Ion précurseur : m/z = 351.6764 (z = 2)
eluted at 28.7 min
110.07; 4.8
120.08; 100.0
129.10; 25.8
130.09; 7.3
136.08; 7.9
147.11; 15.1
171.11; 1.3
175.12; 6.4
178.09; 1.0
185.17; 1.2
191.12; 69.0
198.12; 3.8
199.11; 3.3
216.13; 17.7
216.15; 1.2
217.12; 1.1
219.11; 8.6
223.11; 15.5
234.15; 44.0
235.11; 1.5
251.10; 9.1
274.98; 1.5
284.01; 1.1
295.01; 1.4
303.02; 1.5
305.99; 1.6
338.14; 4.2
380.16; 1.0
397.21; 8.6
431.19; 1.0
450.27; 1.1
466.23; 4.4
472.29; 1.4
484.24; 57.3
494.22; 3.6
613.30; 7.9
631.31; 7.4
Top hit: AFSYSK [99%]
Mods: none
Molecular formula: C33H47N7O10
Monoisotopic mass: 701.3384 Da
Source protein: Zinc finger protein 490 (ZNF490, Q9ULM2)
Taxon: Homo sapiens
Observed mass: 701.338 Da
Order taken from the database: none
Fragment ions:
y1: 147.11
y2: 234.15
y3: 397.21
y4: 484.24
y5: 631.31
b2: 219.11
y1-H2O: 129.10
y1-NH3: 130.09
y2-H2O: 216.13
y2-NH3: 217.12
y4-H2O: 466.23
y5-H2O: 613.30
a2: 191.12
internal SY-CO: 223.11
internal FS: 235.11
internal SY: 251.10
internal SYS: 338.14
immonium F: 120.08
immonium Y: 136.08

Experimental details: Organism(s): Homo sapiens. Protease: trypsin. Note that fragmentation was by HCD.